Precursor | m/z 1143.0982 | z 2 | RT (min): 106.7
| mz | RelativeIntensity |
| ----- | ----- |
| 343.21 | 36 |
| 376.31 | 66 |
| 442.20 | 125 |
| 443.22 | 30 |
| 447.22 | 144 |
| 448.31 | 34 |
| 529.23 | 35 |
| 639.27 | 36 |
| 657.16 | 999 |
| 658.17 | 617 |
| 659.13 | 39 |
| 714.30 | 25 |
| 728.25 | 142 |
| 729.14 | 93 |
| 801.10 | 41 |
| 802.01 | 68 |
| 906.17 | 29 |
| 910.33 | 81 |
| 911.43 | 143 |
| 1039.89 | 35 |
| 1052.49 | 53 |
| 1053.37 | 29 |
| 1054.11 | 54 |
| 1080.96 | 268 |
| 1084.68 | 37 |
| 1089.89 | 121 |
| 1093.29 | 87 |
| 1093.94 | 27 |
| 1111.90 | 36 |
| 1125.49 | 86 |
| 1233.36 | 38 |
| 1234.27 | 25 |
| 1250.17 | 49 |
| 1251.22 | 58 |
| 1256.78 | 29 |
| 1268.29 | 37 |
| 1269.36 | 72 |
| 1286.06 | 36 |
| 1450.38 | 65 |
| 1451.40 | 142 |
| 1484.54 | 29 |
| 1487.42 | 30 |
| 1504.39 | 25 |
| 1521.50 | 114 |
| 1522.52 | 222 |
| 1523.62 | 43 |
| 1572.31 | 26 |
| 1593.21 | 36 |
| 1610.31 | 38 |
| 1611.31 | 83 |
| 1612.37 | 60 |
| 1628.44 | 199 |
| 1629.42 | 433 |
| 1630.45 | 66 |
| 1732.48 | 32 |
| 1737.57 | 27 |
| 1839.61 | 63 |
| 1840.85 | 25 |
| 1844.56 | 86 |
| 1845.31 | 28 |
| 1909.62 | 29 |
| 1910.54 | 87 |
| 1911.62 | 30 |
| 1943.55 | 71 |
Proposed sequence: (+229.16)-IVSNASC(+47.98)TTNC(+57.02)LSPLAK(+229.16) - 85%; or other - 15%
Chemical formula: C89[13C]8H167N23[15N]2O33S2 | Intensity explained: 30% | Cleavages seen: 8 of 16 | Protein: Glyceraldehyde-3-phosphate dehydrogenase (Gapdhrt, S4R1W1) | Position in protein: 144-160 | Taxon: Mus musculus
Peak assignments: 657.16 [y4+], 1628.44 [b13+], 447.22 [y2+], 442.20 [b2+], 376.31 [y1+], 343.21 [b1+], 639.27 [y4-H2O+], 529.23 [b3+], 448.31 [y2+ M+1], 443.22 [b2+ M+1], 1909.62 [b16+], 1484.54 [y11+], 714.30 [b5+]

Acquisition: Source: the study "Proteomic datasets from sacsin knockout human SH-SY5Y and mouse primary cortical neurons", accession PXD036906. Sample source (organism): Mus musculus. Protein digestion was performed with trypsin. Fragmentation mode: CID. The fragment scans are low resolution (about ±0.5 m/z).